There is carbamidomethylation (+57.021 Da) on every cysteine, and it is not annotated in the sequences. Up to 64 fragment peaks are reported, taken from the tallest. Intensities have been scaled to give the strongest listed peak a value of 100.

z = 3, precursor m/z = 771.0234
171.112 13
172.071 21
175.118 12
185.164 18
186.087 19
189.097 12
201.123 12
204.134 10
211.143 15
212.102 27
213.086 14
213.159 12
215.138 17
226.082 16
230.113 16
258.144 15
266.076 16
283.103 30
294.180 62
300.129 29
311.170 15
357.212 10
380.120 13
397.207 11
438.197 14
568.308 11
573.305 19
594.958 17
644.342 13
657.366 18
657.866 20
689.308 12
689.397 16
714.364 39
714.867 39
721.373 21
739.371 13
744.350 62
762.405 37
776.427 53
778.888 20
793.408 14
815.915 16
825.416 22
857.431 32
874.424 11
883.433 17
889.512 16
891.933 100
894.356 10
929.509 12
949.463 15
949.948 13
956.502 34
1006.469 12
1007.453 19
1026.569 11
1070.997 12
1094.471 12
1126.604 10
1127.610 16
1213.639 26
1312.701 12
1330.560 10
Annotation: 891.933: y16 2+, 294.180: y2, 776.427: y7, 283.103: b3-NH3, 300.129: b3, 172.071: b2, 721.373: y13 2+, 778.888: y14 2+, 689.397: y6, 1127.610: y10, 889.512: y8, 1006.469: y18 2+, 1026.569: y9, 204.134: y3 2+
Peptide matches:
- NGQNDPEDGEQTHISPNAIFK, probability 99%
Precursor error: -1.3 ppm
Matched intensity: 32%
Backbone bonds with an ion: 12 of 20
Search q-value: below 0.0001

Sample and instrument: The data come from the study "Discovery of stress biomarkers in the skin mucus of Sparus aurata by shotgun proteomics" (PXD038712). The analysed material came from Sparus aurata. Conditions of this sample: material: skin mucus; treatment: hypoxia. For digestion, trypsin was used. For these measurements the instrument was Q Exactive.